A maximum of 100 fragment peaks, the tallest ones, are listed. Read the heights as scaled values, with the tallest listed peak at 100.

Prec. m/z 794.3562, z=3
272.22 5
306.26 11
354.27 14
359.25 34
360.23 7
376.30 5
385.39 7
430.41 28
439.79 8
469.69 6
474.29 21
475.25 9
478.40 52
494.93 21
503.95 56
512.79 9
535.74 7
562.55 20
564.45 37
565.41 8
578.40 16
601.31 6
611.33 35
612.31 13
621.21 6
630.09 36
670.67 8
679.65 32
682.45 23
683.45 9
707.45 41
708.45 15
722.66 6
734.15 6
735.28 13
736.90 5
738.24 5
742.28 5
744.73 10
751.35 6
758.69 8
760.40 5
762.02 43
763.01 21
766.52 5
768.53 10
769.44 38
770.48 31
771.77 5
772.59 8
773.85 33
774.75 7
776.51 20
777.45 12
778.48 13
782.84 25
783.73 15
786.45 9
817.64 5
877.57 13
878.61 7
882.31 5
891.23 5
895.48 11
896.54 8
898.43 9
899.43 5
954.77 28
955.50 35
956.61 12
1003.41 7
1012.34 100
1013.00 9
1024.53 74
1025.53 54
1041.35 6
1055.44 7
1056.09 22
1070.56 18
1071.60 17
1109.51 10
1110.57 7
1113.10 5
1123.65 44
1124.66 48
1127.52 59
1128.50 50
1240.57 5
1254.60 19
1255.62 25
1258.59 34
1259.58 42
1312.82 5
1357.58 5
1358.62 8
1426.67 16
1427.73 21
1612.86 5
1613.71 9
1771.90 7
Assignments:
y2 272.22
y5^2+ 306.26
b4^2+ 354.27
y3 359.25
y3 M+1 360.23
y7^2+ 385.39
y4 474.29
y4 M+1 475.25
y9^2+ 478.40
b7^2+ 512.79
y10^2+ 535.74
b8^2+ 562.55
y11^2+ 564.45
b3 578.40
y5 611.33
y5 M+1 612.31
y12^2+ 630.09
y13^2+ 679.65
y6 682.45
y6 M+1 683.45
b4 707.45
b4 M+1 708.45
y7-H2O 751.35
a5 766.52
y7 769.44
b5-H2O 776.51
b6 895.48
b6 M+1 896.54
y8 898.43
y8 M+1 899.43
b16^2+ 954.77
y9 955.50
y9 M+1 956.61
b17^2+ 1012.34
b7 1024.53
b7 M+1 1025.53
b18^2+ 1055.44
y10 1070.56
y11-H2O 1109.51
y11-H2O M+1 1110.57
b8 1123.65
y11 1127.52
y11 M+1 1128.50
y12-H2O 1240.57
b9 1254.60
y12 1258.59
y13 1357.58
b11 1426.67
b13 1612.86
Candidate: [TMT6plex]-ANYESTEVMGDGESAHDSPR
Assignment confidence: 0.99
Other possibilities: none
Modified residues: a TMT 6/10/11-plex tag on the N-terminus; Formula: C94[13C]4H150N27[15N]O39S; Precursor mass error: +1.2 ppm; Matched intensity: 62%; Cleavages seen: 15 of 19; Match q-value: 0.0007

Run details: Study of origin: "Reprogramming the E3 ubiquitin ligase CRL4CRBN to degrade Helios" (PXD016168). The sample analysed here came from Homo sapiens. Digested with trypsin. Instrument: Orbitrap Fusion Lumos, CID. Fragment masses are of low resolution, good to about 0.5 m/z.